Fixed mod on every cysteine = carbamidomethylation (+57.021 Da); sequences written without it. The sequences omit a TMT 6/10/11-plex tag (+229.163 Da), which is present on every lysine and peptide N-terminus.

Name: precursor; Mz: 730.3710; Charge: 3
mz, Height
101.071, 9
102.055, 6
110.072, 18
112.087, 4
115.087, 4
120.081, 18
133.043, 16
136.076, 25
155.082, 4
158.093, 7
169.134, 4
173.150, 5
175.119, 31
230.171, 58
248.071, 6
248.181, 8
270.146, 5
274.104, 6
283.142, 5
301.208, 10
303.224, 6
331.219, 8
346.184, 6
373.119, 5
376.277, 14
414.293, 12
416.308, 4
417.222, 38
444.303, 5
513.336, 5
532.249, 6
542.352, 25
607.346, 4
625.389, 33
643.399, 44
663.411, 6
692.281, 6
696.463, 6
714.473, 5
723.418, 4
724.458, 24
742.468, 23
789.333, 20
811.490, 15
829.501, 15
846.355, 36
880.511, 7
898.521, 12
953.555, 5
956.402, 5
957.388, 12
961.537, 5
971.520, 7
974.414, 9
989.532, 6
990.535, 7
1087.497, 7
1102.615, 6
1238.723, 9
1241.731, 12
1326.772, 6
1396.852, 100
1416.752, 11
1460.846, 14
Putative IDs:
1. AIQTVSCLLQGPCDAGNR (99%)
Mods: only the fixed ones; Monoisotopic mass: 2188.0932 Da; Bonds covered: 16 of 17; Protein: Protein unc-45 homolog A (UNC45A, Q9H3U1); Position in protein: 414-431; Organism: Homo sapiens; Precursor neutral mass: 2188.091 Da; Residues whose order the peaks leave open: G16-N17
Assignments: 175.119 is y(1), 346.184 is y(3), 417.222 is y(4), 532.249 is y(5), 692.281 is y(6), 789.333 is y(7), 846.355 is y(8), 974.414 is y(9), 1087.497 is y(10), 301.208 is b(1), 414.293 is b(2), 542.352 is b(3), 643.399 is b(4), 742.468 is b(5), 829.501 is b(6), 989.532 is b(7), 1102.615 is b(8), 158.093 is y(1)-NH3, 956.402 is y(9)-H2O, 957.388 is y(9)-NH3, 625.389 is b(4)-H2O, 724.458 is b(5)-H2O, 811.490 is b(6)-H2O, 971.520 is b(7)-H2O, 714.473 is a(5), 961.537 is a(7), 155.082 is GP internal, 248.071 is SC internal, 283.142 is QGP internal, 373.119 is PCD internal, 101.071 is immonium Q, 112.087 is immonium R-NH3, 133.043 is immonium C(cam), 230.171 is tag ion, 990.535 is b(7) iso1

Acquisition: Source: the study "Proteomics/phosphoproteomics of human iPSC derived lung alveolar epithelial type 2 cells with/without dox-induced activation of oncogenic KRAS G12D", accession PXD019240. The sample derives from Homo sapiens. Cleaved with trypsin. Spectra were acquired on Q Exactive HF-X. Charge deconvolution was applied to those fragments whose charge was readable.